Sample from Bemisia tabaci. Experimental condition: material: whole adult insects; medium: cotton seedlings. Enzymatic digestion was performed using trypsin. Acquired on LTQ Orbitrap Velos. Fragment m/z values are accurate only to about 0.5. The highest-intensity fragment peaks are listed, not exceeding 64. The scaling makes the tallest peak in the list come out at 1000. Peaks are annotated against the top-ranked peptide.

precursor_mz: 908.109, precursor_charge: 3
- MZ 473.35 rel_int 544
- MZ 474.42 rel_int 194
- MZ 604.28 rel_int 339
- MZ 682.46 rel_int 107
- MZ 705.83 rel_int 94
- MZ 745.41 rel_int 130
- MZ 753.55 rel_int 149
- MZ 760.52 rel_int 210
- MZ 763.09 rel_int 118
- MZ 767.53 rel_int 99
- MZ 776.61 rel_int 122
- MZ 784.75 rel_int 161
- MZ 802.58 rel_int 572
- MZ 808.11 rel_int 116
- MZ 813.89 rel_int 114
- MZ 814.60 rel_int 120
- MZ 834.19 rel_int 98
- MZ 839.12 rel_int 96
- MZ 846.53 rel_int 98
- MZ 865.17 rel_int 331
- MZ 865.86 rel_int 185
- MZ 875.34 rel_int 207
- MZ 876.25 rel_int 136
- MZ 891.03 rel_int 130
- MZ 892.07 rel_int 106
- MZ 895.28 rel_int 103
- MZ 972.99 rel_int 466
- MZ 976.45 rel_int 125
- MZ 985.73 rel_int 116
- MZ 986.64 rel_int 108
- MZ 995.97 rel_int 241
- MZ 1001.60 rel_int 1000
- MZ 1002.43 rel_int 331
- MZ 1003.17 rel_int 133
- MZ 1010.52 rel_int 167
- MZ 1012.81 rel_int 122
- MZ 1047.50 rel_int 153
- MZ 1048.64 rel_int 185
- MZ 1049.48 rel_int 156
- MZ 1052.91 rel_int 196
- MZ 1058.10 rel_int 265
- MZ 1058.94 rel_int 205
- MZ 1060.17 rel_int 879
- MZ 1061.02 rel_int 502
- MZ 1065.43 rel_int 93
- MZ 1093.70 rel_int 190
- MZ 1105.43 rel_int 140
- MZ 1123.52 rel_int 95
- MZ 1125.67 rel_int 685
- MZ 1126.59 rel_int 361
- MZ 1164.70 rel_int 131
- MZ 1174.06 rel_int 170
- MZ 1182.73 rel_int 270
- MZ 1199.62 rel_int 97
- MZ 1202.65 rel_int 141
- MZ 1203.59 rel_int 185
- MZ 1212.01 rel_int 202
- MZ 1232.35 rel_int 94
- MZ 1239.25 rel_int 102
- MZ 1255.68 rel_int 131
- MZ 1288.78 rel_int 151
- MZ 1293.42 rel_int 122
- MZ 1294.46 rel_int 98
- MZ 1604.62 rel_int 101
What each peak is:
473.35  y4
604.28  y5
760.52  y7
875.34  y8
976.45  y9
1047.50  y10
1182.73  y24^2+
1239.25  y25^2+
753.55  b15^2+
1010.52  b21^2+
1060.17  b22^2+
1125.67  b23^2+
1288.78  b26^2+
1199.62  y12-18
865.17  b18-18^2+
972.99  b20-18^2+
1001.60  b21-18^2+
474.42  y4 iso1
876.25  y8 iso1
Best match: NMITGASMMDGAILVVAATDGVMPQTK [90%]
Mods: none
Formula: C114H196N30O38S4
Monoisotopic mass: 2721.3210 Da
Explained intensity: 46%
Cleavages seen: 11 of 26
Protein: Elongation factor Tu (BEMITA_LOCUS9145, A0A9P0F3I3)
Neutral mass: 2721.305 Da